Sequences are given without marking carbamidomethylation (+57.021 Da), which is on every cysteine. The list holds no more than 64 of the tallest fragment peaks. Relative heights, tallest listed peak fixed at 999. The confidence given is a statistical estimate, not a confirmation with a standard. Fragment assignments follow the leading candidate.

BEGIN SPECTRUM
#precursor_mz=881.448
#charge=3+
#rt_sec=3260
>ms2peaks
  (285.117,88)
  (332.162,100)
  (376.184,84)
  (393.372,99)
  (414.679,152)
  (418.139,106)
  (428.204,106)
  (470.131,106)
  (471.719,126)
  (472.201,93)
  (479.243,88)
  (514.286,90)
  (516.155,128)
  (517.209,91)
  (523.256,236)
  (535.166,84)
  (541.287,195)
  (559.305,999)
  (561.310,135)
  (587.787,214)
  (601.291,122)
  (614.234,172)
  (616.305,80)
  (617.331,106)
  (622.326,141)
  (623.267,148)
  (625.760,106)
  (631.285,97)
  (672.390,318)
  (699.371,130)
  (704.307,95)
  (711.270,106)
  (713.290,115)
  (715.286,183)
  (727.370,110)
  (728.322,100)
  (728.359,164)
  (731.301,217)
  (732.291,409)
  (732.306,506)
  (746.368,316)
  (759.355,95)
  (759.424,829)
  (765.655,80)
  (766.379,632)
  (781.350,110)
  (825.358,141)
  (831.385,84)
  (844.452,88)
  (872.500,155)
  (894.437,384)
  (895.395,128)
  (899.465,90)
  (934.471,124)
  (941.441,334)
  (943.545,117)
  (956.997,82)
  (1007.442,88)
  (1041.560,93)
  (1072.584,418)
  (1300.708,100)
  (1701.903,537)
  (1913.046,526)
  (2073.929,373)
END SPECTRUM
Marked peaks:
559.305 y5
672.390 y6 +L
759.424 y7 +S
872.500 y8 +L
943.545 y9 +A
1072.584 y10 +E
1701.903 y16
517.209 b4
731.301 b6 +DV
941.441 b8 +PL
713.290 b6-H2O
332.162 internal PYA
418.139 internal CQE
472.201 internal QEDV
Top candidate: VCQEDVPLPYAANLEALSLPSVEK - probable, 90%
Modified residues: only the fixed ones | Formula: C117H188N28O39S | Calculated mass: 2641.3309 Da | Share of listed intensity explained: 35% | Cleavages seen: 9 of 23 | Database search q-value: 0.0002 | Measured neutral mass: 2641.322 Da | Residues the ladder does not order: V1-E4, D5-V6, P7-L8, P9-L14, P20-K24

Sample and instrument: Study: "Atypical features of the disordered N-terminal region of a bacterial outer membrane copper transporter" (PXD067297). In terms of species, the sample is from Caulobacter vibrioides NA1000. The sample: strain: NA1000; medium: PYE. Enzymatic digestion was performed using trypsin. The instrument was timsTOF Pro.